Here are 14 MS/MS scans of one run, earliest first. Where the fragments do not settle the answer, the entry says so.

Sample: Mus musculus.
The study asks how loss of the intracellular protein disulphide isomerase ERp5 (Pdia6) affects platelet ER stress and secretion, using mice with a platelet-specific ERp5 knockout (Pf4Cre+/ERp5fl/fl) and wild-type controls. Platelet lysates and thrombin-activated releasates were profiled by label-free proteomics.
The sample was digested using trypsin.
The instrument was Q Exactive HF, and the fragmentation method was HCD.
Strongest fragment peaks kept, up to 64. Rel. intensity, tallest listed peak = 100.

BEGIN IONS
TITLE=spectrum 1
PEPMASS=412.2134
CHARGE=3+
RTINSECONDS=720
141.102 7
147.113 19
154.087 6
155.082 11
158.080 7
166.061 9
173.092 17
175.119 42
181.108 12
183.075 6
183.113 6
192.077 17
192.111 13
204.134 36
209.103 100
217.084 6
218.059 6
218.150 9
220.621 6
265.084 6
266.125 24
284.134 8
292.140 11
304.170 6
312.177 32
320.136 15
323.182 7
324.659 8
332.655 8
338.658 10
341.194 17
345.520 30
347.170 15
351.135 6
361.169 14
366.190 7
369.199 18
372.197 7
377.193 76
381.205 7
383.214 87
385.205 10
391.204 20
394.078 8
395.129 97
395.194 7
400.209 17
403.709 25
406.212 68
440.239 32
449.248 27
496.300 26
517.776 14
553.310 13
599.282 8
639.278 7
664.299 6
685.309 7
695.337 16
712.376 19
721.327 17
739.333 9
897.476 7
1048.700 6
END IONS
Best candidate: EAHK[Carbamidomethyl]SEIAHR
Match confidence: 70%
Assigned peaks: 383.21 y3; 406.21 precursor-H2O+++; 175.12 y1; 312.18 y2; 440.24 y7-H2O++; 345.52 y8+++; 449.25 y7++; 496.30 y4; 712.38 y6; 369.20 y9+++; 721.33 b6-H2O; 173.09 a2; 695.34 y6-NH3; 320.14 b3-H2O; 517.78 y8++; 361.17 b6-H2O++; 192.11 y3++; 739.33 b6; 897.48 y7; 366.19 y3-NH3; 183.08 b2-H2O; 304.17 y5-H2O++

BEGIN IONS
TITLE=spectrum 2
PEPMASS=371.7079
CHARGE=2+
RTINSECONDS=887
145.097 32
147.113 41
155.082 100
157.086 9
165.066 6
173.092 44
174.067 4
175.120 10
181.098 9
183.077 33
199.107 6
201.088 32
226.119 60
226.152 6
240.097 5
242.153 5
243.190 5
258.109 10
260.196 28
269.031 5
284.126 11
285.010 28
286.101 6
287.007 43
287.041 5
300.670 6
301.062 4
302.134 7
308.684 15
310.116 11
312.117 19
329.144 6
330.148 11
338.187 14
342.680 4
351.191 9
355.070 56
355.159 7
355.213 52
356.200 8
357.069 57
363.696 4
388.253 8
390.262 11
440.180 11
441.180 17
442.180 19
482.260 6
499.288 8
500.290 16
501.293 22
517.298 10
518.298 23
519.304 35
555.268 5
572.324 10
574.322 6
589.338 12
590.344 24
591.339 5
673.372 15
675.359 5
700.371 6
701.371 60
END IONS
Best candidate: ATAE[Dehydrated]QLK
Match confidence: 75%
Not ruled out: AT[Dehydrated]AEQLK [15%]
Localization is not certain.
Protein's organism: Mus musculus
Assigned peaks, assuming the first: 155.08 b2-H2O; 226.12 b3-H2O; 173.09 b2; 147.11 y1; 145.10 a2; 260.20 y2; 284.13 TAE[Dehydrated] internal; 388.25 y3; 499.29 y4; 355.16 b4; 482.26 y4-NH3

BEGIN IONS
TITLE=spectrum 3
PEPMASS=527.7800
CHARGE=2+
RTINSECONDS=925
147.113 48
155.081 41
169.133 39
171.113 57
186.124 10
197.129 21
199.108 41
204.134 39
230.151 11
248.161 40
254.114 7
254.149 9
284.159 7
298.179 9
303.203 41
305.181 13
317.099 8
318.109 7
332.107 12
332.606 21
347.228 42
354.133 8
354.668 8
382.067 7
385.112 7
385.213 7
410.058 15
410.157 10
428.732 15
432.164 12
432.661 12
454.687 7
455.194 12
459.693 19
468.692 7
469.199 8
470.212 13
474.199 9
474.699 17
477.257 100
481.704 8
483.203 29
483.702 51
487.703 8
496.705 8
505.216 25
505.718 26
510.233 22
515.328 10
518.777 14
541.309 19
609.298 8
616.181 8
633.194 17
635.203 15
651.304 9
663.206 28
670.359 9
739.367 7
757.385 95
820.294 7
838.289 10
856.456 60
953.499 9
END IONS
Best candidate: TPVSEH[Carbamidomethyl]VTK
Match confidence: 75%
Assigned peaks: 477.26 y8++; 757.39 y6; 856.46 y7; 171.11 a2; 147.11 y1; 347.23 y3; 199.11 b2; 248.16 y2; 169.13 PV-CO internal; 510.23 VSEH[Carbamidomethyl] internal; 197.13 PV internal; 541.31 y4; 428.73 y7++; 518.78 precursor-H2O++; 230.15 y2-H2O; 953.50 y8; 298.18 b3; 670.36 y5; 354.67 b6++; 385.21 b4; 284.16 PVS internal; 739.37 y6-H2O

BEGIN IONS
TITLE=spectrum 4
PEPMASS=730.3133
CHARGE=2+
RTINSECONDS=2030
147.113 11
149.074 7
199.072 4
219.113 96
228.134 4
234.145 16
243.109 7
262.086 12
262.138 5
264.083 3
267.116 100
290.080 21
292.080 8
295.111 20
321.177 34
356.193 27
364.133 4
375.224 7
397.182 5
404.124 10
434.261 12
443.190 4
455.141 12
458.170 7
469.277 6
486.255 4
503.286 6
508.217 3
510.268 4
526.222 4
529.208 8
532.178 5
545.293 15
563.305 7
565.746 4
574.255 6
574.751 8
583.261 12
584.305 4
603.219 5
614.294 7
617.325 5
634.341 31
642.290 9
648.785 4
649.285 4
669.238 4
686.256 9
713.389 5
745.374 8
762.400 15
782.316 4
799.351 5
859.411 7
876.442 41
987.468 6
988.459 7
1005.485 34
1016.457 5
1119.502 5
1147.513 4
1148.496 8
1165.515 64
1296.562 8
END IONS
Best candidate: YMC[Carbamidomethyl]ENQAT[Formyl]ISSK
Match confidence: 90%
Modifications: carbamidomethylation on C3 and formylation on T8 | Molecular formula: C59H94N16O23S2 | Protein's organism: Mus musculus
Assigned peaks: 267.12 a2; 1165.52 y10; 876.44 y8; 1005.49 y9; 321.18 y3; 634.34 y6; 290.08 C[Carbamidomethyl]E internal; 295.11 b2; 234.15 y2; 545.29 y5-H2O; 762.40 y7; 262.09 C[Carbamidomethyl]E-CO internal; 455.14 b3; 583.26 y10++; 434.26 y4; 147.11 y1; 404.12 C[Carbamidomethyl]EN internal; 1296.56 y11; 574.75 y10-NH3++; 292.08 MC[Carbamidomethyl] internal; 1148.50 y10-NH3; 745.37 y7-NH3; 243.11 NQ internal; 988.46 y9-NH3; 563.31 y5; 859.41 y8-NH3; 574.26 y10-H2O++; 987.47 y9-H2O; 1147.51 y10-H2O; 649.29 y11++ iso1; 443.19 ENQA internal; 648.79 y11++; 264.08 MC[Carbamidomethyl]-CO internal

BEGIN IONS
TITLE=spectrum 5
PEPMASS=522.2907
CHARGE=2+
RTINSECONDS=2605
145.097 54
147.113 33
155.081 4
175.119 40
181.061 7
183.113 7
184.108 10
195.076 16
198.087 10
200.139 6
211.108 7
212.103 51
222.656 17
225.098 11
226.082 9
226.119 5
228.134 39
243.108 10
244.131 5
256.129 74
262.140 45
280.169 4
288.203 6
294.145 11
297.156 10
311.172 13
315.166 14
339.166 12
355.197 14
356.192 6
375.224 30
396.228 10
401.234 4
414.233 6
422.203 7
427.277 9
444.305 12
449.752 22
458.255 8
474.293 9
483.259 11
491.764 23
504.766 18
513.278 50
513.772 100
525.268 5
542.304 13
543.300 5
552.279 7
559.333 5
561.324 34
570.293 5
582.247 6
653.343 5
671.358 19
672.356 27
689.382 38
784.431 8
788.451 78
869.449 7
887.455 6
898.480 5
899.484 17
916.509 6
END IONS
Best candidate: [Delta:H(2)C(2)]-TQVQSVIDK
Match confidence: 90%
Modifications: an acetaldehyde adduct on the N-terminus | Protein's organism: Mus musculus
Assigned peaks: 513.77 precursor-NH3++; 788.45 y7; 256.13 b2; 262.14 y2; 228.13 a2; 689.38 y6; 561.32 y5; 147.11 y1; 375.22 y3; 672.36 y6-NH3; 449.75 y8-H2O++; 899.48 y8-NH3; 315.17 VQS internal; 355.20 b3; 483.26 b4; 297.16 VQS-H2O internal; 474.29 y4; 552.28 b5-H2O; 916.51 y8; 414.23 VQSV internal; 356.19 QVQ internal; 244.13 y2-H2O; 570.29 b5

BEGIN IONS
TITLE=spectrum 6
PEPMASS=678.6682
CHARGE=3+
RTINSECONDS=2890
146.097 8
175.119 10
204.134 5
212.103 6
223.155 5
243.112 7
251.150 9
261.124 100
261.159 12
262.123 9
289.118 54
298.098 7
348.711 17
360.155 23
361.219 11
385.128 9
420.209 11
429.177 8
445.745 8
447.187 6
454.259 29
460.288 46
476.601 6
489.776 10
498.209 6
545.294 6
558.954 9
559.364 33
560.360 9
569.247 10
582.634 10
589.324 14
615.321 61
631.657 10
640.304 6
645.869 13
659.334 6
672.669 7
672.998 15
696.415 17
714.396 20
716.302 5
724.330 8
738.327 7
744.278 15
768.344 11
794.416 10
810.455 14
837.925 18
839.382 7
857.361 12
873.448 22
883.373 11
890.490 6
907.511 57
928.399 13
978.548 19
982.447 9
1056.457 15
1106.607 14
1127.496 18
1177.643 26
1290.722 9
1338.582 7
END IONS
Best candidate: [Delta:H(2)C(2)]-DFASC[Carbamidomethyl]HLAQAPNHVVVSR
Match confidence: 85%
Modifications: an acetaldehyde adduct on the N-terminus and carbamidomethylation on C5
Assigned peaks: 261.12 a2; 907.51 y8; 289.12 b2; 460.29 y4; 454.26 y8++; 1177.64 y11; 360.16 b3; 873.45 y16++; 714.40 y13++; 978.55 y9; 1127.50 b10; 837.93 y15++; 348.71 y6++; 696.42 y6; 1056.46 b9; 744.28 b6; 673.00 precursor-NH3+++; 1106.61 y10; 589.32 y11++; 810.46 y7; 928.40 b8; 645.87 y12++; 857.36 b7; 361.22 y3; 175.12 y1; 582.63 y16+++; 794.42 y14++; 489.78 y9++; 631.66 y17+++; 385.13 SC[Carbamidomethyl]H internal; 1290.72 y12; 558.95 y15+++; 251.15 HL internal; 445.75 y8-NH3++; 298.10 C[Carbamidomethyl]H internal; 1338.58 b12; 672.67 precursor-H2O+++; 738.33 b13++; 447.19 b4; 498.21 SC[Carbamidomethyl]HL internal; 890.49 y8-NH3; 212.10 PN internal; 545.29 y10-NH3++; 223.16 HL-CO internal

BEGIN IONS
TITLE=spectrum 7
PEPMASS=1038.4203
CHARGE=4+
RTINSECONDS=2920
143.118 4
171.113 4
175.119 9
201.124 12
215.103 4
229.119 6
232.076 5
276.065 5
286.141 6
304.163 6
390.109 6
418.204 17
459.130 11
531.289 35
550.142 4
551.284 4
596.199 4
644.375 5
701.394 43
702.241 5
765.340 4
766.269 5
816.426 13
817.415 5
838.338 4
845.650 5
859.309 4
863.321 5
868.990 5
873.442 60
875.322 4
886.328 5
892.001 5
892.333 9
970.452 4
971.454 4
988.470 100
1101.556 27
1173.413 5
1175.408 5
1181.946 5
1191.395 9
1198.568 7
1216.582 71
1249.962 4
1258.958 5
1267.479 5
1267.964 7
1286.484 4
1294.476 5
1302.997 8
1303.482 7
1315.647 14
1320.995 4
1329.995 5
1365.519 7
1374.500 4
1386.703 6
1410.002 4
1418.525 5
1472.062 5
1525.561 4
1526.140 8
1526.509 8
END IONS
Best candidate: C[Carbamidomethyl]DNC[Carbamidomethyl]PYNH[Oxidation]NPDQADTDKNGEGDAC[Carbamidomethyl]AVDIDGDGILNER
Match confidence: 35%
Not ruled out: C[Carbamidomethyl]DNC[Carbamidomethyl]P[Oxidation]YNHNPDQADTDKNGEGDAC[Carbamidomethyl]AVDIDGDGILNER [30%]; C[Carbamidomethyl]DNC[Carbamidomethyl]PYNHNP[Oxidation]DQADTDKNGEGDAC[Carbamidomethyl]AVDIDGDGILNER [5%]
Localization is not certain.
Assigned peaks, assuming the first: 988.47 y9; 1216.58 y11; 873.44 y8; 701.39 y6; 531.29 y4; 1101.56 y10; 418.20 y3; 1315.65 y12; 816.43 y7; 201.12 DI-CO internal; 175.12 y1; 1191.40 b9; 1303.00 b23++; 1198.57 y11-H2O; 1386.70 y13; 229.12 DI internal; 304.16 y2; 286.14 AVD internal; 390.11 b3; 766.27 b12++; 232.08 AC[Carbamidomethyl] internal; 276.07 b2; 1294.48 b23-NH3++; 1418.53 b25++; 868.99 b23+++; 644.38 y5; 1267.48 b22++; 702.24 b11++; 1258.96 b22-NH3++; 550.14 b4; 1410.00 b25-NH3++; 143.12 AV-CO internal; 971.45 y9-NH3; 970.45 y9-H2O; 551.28 y10++; 1374.50 b24-NH3++; 596.20 b9++; 171.11 AV internal; 1525.56 b27++; 765.34 y14-NH3++; 859.31 b14++; 215.10 VD internal

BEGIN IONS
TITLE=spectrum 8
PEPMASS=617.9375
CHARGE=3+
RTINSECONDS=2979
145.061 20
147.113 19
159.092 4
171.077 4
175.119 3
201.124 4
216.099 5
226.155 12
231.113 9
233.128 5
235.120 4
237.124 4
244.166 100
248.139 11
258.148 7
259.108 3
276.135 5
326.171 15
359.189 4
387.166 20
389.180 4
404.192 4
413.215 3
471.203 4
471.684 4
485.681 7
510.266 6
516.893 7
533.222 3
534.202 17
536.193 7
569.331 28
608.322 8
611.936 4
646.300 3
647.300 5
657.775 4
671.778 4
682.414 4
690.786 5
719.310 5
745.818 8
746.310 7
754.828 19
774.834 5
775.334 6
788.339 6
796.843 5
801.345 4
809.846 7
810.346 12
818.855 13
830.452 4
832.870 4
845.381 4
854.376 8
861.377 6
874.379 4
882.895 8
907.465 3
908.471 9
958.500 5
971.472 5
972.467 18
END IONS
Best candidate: SGAQATWTEVSWPHEK + a calcium ion in place of two protons (+37.947 Da) (site open)
Match confidence: 90%
Protein's organism: Mus musculus
Assigned peaks: 145.06 b2; 754.83 y12++; 147.11 y1; 818.86 y13++; 810.35 y13-NH3++; 882.90 y15++; 854.38 y14++; 745.82 y12-H2O++; 258.15 y2-H2O; 809.85 y13-H2O++; 746.31 y12-NH3++; 510.27 y4; 719.31 y11++; 216.10 b3; 611.94 precursor-H2O+++; 874.38 y15-NH3++; 159.09 immonium W; 389.18 TWT internal; 413.22 y3

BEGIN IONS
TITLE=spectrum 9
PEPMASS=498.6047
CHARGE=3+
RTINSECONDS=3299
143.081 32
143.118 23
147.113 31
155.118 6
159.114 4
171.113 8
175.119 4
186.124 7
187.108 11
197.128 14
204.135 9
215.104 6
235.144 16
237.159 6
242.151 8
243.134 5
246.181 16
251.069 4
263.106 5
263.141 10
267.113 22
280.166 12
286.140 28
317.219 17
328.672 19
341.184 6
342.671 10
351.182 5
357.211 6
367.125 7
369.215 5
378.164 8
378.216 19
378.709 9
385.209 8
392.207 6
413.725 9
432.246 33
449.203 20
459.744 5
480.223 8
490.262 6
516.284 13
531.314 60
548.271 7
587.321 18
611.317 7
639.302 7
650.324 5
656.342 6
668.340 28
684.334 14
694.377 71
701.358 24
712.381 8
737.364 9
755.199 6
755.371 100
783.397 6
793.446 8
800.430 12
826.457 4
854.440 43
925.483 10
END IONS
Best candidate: [Delta:H(2)C(2)]-VKDFANVYVDAVK
Match confidence: 85%
Modifications: an acetaldehyde adduct on the N-terminus | Protein's organism: Mus musculus
Assigned peaks: 694.38 y6; 531.31 y5; 432.25 y4; 147.11 y1; 286.14 VDA internal; 701.36 b6; 449.20 YVDA internal; 587.32 b5; 317.22 y3; 246.18 y2; 684.33 b6-NH3; 516.28 b4; 800.43 b7; 342.67 b6-NH3++; 793.45 y7; 385.21 VDAV internal; 378.16 YVD internal; 237.16 b2-NH3; 783.40 b7-NH3; 392.21 b7-NH3++; 369.22 b3; 351.18 b6++; 159.11 y3++

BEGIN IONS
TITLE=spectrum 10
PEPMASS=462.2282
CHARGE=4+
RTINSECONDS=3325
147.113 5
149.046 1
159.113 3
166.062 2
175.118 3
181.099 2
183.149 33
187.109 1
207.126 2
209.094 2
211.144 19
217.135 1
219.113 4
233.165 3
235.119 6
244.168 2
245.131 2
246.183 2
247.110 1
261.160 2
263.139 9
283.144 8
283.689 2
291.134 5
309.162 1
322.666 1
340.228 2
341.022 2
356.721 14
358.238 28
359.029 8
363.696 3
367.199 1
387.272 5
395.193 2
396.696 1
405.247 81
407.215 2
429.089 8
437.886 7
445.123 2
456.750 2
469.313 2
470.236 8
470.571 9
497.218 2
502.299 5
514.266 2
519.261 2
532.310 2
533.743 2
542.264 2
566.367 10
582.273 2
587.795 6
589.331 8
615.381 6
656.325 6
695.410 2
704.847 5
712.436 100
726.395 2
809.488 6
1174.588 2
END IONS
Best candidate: [Delta:H(2)C(2)]-TYFPHFDVSHGSAQVK
Match confidence: 80%
Assigned peaks: 263.14 a2; 470.57 y13+++ iso1; 470.24 y13+++; 589.33 y6; 437.89 y12+++; 587.80 y11++; 656.33 y12++; 291.13 b2; 147.11 y1; 704.85 y13++; 363.70 y7++; 407.22 y8++; 519.26 y14+++; 514.27 y10++; 532.31 y5; 1174.59 y11; 456.75 y9++; 726.40 y7; 246.18 y2

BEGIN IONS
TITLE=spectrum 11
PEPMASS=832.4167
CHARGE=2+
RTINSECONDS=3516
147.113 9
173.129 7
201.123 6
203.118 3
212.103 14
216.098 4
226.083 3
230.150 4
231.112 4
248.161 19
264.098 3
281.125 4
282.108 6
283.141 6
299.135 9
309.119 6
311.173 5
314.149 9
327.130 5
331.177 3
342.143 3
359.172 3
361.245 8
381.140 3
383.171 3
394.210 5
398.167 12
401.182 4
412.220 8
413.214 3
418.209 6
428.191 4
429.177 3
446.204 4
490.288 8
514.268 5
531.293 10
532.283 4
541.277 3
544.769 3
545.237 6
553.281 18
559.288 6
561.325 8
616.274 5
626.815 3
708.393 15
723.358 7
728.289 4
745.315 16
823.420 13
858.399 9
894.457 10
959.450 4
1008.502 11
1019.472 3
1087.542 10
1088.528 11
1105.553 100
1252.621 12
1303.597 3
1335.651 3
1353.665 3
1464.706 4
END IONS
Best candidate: LSQT[Dehydrated]FPNADFAEITK
Match confidence: 45%
Not ruled out: LS[Dehydrated]QTFPNADFAEITK [40%]
Localization is not certain.
Protein's organism: Mus musculus
Assigned peaks, assuming the first: 1105.55 y10; 248.16 y2; 553.28 y10++; 708.39 y6; 212.10 QT[Dehydrated] internal; 823.42 y7; 398.17 PNAD internal; 1252.62 y11; 1088.53 y10-NH3; 1008.50 y9; 531.29 a5; 894.46 y8; 1087.54 y10-H2O; 299.14 SQT[Dehydrated] internal; 147.11 y1; 361.25 y3; 412.22 b4; 490.29 y4; 561.33 y5; 173.13 a2; 723.36 y13-H2O++; 201.12 b2; 545.24 PNADF internal; 559.29 b5; 283.14 PNA internal; 616.27 PNADFA internal; 311.17 b3-H2O; 394.21 b4-H2O; 446.20 SQT[Dehydrated]F internal; 230.15 y2-H2O; 281.13 SQT[Dehydrated]-H2O internal; 231.11 T[Dehydrated]F internal; 216.10 SQ internal; 203.12 T[Dehydrated]F-CO internal; 359.17 QT[Dehydrated]F internal; 541.28 b5-H2O; 544.77 y10-NH3++; 626.82 y11++; 1335.65 y12; 1303.60 b12

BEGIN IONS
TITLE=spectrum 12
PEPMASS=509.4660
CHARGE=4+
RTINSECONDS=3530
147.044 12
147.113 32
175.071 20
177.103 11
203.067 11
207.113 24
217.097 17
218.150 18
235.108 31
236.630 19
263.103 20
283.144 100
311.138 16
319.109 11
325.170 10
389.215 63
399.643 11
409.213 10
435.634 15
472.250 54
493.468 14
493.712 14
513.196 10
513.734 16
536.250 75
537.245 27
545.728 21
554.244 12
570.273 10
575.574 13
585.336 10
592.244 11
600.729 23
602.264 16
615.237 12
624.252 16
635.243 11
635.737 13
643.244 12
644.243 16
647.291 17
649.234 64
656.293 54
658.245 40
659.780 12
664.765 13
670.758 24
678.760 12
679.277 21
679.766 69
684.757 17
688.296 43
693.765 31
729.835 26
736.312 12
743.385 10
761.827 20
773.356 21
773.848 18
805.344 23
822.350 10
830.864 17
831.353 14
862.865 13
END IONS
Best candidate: no confident match

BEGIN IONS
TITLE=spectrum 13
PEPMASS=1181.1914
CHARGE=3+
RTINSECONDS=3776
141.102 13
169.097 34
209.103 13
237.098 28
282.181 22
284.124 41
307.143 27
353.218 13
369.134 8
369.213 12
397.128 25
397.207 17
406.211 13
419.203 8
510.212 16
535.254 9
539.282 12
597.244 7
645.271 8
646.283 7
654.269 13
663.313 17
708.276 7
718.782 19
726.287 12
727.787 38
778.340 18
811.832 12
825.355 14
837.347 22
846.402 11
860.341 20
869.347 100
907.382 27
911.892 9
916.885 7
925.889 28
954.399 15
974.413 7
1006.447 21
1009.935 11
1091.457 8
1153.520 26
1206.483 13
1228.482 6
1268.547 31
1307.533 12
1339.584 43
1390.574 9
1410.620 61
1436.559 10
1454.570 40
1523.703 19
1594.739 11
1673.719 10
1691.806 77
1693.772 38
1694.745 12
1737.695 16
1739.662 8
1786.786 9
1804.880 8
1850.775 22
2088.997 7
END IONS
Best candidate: [Formyl]-AHC[Carbamidomethyl]LSEVEHDTM[Oxidation]PADLPAIAADFVEDQEVC[Carbamidomethyl]K
Match confidence: 85%
Modifications: formylation on the N-terminus, carbamidomethylation on C3, oxidation on M12 and carbamidomethylation on C30 | Molecular formula: C149H229N39O55S3 | Protein's organism: Mus musculus
Assigned peaks: 869.35 b15++; 1691.81 y15; 1410.62 y12; 1339.58 y11; 284.12 PAD internal; 1454.57 b12; 727.79 b12++; 169.10 PA internal; 1268.55 y10; 925.89 b16++; 237.10 b2; 307.14 y2; 907.38 y7; 1153.52 y9; 397.13 b3; 1850.78 b16; 282.18 LPA internal; 1006.45 y8; 860.34 b15-H2O++; 1523.70 y13; 718.78 b12-H2O++; 778.34 y6; 663.31 y5; 397.21 PADL internal; 510.21 b4; 1737.70 b15; 954.40 b8; 825.36 b7; 353.22 PAIA internal; 1206.48 b10; 209.10 a2; 406.21 y3; 654.27 b11++; 141.10 PA-CO internal; 1307.53 b11; 539.28 PAIAAD internal; 811.83 b14++; 726.29 b6; 1594.74 y14; 1009.94 b18++; 846.40 y15++; 1436.56 b12-H2O; 535.25 y4; 1390.57 b12-CH4SO; 369.13 a3; 1804.88 y16; 645.27 b11-H2O++; 1091.46 b9; 597.24 b5; 708.28 b6-H2O; 646.28 y5-NH3; 916.89 b16-H2O++; 974.41 b17++

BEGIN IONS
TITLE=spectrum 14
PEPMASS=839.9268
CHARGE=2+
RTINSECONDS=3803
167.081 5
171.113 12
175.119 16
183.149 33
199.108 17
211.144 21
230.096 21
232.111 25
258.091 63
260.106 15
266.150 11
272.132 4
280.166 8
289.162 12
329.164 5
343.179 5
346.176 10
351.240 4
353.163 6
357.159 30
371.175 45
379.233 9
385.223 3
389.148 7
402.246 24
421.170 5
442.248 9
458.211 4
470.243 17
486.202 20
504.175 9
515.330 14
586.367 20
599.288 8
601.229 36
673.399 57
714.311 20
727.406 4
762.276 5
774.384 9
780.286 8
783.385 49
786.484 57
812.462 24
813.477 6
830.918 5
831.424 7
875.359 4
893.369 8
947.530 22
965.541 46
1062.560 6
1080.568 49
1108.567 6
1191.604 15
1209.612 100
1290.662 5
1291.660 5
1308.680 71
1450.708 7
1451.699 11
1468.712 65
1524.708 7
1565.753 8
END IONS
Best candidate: no confident match